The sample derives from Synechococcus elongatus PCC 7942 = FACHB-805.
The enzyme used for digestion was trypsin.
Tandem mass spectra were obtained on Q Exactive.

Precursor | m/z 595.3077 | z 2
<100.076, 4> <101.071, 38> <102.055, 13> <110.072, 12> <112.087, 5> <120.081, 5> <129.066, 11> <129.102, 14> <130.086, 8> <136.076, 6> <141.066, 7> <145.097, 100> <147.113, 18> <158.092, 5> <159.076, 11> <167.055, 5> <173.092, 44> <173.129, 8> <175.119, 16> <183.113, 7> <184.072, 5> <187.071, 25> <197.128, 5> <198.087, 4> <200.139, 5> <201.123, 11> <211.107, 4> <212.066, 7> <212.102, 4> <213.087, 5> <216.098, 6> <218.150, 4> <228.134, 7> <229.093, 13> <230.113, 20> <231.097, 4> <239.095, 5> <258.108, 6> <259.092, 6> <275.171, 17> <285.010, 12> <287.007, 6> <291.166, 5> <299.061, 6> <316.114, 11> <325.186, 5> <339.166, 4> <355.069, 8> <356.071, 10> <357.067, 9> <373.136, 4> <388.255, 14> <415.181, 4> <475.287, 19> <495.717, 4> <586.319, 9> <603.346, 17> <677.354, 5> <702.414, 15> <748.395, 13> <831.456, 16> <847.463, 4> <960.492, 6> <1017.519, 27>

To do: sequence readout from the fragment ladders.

For the precursor at m/z 595.3077 in charge state 2+, the neutral mass is 1188.601 Da.

y series, read from the C-terminus, beginning at water plus a proton (19.018):
y1 147.113: +128.095 = K
y2 218.150: +71.037 = A
y3 275.171: +57.021 = G
y4 388.255: +113.084 = L/I
y5 475.287: +87.032 = S
y6 603.346: +128.059 = Q
y7 702.414: +99.068 = V
y8 831.456: +129.042 = E
y9 960.492: +129.036 = E
y10 1017.519: +57.027 = G
Interval from the last y ion to the full peptide (MH+): 172.09 = tentatively A + T, order unknown

b ladder, starting at 1.007 for a proton, read from the N-terminus:
b2 173.092: +172.085 = tentatively A + T, order unknown
b3 230.113: +57.021 = G

Result: [gap 172.085]GEEVQSLGAK, incomplete where a mass is shown. Leu and Ile weigh the same, so both are written L.

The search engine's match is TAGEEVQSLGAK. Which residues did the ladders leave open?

- TA: calculated 172.085, observed 172.085
Total: 1188.599 Da calculated, 1188.601 Da from the precursor.

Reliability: secure
Peaks accounted for: 101.071 -> imm Q, 102.055 -> imm E, 129.066 -> internal AG, 129.102 -> y1-H2O+, 130.086 -> y1-NH3+, 145.097 -> a2+, 147.113 -> y1+, 159.076 -> internal GE-CO, 173.092 -> b2+, 187.071 -> internal GE, 198.087 -> internal QS-H2O, 200.139 -> y2-H2O+, 201.123 -> y2-NH3+, 212.102 -> b3-H2O+, 216.098 -> internal QS, 218.150 -> y2+, 228.134 -> internal VQ, 230.113 -> b3+, 231.097 -> internal EE-CO, 258.108 -> internal AGE, 259.092 -> internal EE, 275.171 -> y3+, 316.114 -> internal GEE, 388.255 -> y4+, 415.181 -> internal GEEV, 475.287 -> y5+, 586.319 -> y6-NH3+, 603.346 -> y6+, 702.414 -> y7+, 831.456 -> y8+, 960.492 -> y9+, 1017.519 -> y10+